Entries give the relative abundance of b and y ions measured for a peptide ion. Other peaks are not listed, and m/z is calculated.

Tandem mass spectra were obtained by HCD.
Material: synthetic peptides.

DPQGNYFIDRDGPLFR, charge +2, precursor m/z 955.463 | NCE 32
[175.119, 6] = y1,[341.146, 1] = b3,
[532.324, 1] = y4,[589.346, 27] = y5,
[675.273, 1] = b6,[704.373, 2] = y6,
[785.394, 1] = y13++,[849.423, 1] = y14++,
[860.474, 4] = y7,[897.950, 100] = y15++,
[935.426, 2] = b8,[1206.554, 9] = b10,
[1321.581, 4] = b11

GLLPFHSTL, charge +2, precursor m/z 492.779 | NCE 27
[132.102, 5] = y1,[171.113, 29] = b2,
[233.150, 2] = y2,[284.197, 13] = b3,
[351.184, 27] = y6++,[407.727, 17] = y7++,
[457.241, 15] = y4,[604.309, 6] = y5,
[701.362, 100] = y6,[814.446, 18] = y7,
[853.457, 1] = b8

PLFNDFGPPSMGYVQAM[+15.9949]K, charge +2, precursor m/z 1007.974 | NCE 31
[147.113, 6] = y1,[211.144, 100] = b2,
[294.148, 35] = y2,[358.213, 28] = b3,
[365.185, 26] = y3,[472.255, 36] = b4,
[493.244, 26] = y4,[587.282, 64] = b5,
[592.312, 24] = y5,[612.791, 7] = y11++,
[734.351, 7] = b6,[791.372, 7] = b7,
[812.397, 24] = y7,[943.438, 14] = y8,
[1127.522, 19] = y10,[1224.575, 68] = y11,
[1260.572, 5] = b12,[1281.597, 47] = y12,
[1428.665, 16] = y13

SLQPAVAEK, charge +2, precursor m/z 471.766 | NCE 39
[147.113, 39] = y1,[201.123, 46] = b2,
[276.155, 23] = y2,[307.679, 5] = y6++,
[329.182, 10] = b3,[347.193, 80] = y3,
[446.261, 38] = y4,[517.298, 29] = y5,
[614.351, 100] = y6,[742.409, 3] = y7